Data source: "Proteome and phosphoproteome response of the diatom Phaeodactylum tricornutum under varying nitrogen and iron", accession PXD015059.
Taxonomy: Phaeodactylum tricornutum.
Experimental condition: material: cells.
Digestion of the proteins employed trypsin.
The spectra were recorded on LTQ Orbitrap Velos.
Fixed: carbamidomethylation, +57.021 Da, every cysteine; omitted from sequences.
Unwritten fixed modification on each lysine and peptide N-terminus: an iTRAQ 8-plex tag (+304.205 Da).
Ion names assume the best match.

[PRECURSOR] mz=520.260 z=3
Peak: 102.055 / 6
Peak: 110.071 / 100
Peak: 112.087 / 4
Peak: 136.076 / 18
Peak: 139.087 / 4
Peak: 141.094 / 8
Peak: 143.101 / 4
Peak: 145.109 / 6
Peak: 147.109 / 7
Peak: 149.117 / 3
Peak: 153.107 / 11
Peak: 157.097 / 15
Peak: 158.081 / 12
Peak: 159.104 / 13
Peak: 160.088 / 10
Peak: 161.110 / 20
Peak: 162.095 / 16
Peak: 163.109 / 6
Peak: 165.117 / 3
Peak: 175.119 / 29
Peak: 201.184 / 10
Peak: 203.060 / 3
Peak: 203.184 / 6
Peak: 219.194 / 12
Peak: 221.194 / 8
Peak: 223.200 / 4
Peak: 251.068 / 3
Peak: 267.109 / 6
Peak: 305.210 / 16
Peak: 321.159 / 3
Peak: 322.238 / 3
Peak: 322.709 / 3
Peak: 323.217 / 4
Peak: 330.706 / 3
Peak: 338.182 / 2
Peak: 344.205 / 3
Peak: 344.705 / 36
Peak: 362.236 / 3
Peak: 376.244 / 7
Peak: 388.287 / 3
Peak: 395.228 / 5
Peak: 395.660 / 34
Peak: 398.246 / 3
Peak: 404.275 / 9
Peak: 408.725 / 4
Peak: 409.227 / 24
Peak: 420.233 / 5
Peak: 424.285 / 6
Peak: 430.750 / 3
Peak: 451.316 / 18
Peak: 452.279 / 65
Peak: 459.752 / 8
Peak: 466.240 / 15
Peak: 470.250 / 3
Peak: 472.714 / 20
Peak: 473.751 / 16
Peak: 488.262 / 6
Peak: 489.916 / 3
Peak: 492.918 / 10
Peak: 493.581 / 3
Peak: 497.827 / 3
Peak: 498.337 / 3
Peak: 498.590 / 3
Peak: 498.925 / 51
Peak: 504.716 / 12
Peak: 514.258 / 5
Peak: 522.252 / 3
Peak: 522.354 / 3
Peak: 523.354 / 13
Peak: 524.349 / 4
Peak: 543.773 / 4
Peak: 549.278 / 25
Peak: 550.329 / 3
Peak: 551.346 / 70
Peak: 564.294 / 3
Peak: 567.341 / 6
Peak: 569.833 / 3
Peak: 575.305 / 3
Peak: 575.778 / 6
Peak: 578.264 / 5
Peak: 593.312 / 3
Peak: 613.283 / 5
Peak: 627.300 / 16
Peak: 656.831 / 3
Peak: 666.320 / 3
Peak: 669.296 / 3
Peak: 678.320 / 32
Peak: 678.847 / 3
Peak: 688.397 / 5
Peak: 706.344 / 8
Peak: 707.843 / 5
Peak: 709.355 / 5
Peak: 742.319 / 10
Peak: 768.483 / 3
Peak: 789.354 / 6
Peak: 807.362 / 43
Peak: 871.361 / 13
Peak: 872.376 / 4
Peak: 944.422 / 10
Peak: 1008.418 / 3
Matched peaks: y1 = 175.119 | y2 = 338.182 | y4 = 466.240 | y5 = 613.283 | y6 = 742.319 | y7 = 871.361 | y8 = 1008.418 | y8^2 = 504.716 | b1 = 452.279 | b2 = 551.346 | b3^2 = 344.705 | b5^2 = 473.751 | b7^2 = 575.778 | y2-17 = 321.159 | y5-64 = 549.278 | y6-64 = 678.320 | y7-64 = 807.362 | y8-64 = 944.422 | y8-64^2 = 472.714 | a1 = 424.285 | a2 = 523.354 | precursor-64^3 = 498.925 | precursor-18^3 = 514.258 | int HE = 267.109 | immonium E = 102.055 | immonium H = 110.071 | immonium R-17 = 112.087 | immonium Y = 136.076 | cleaved tag = 305.210
Proposed peptide: FVHEEM[Oxidation]GAYR
Posterior probability: 0.99
Mods: oxidation on M6 | Formula: C62[13C]7H103N18[15N]O20S | Share of listed intensity explained: 58% | Bond coverage: 9 of 9 | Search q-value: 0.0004 | Source protein: isoleucine--tRNA ligase (PTTT1_LOCUS22731, A0A8J9X4S7) | Protein positions: 682-691 | Observed mass: 1557.758 Da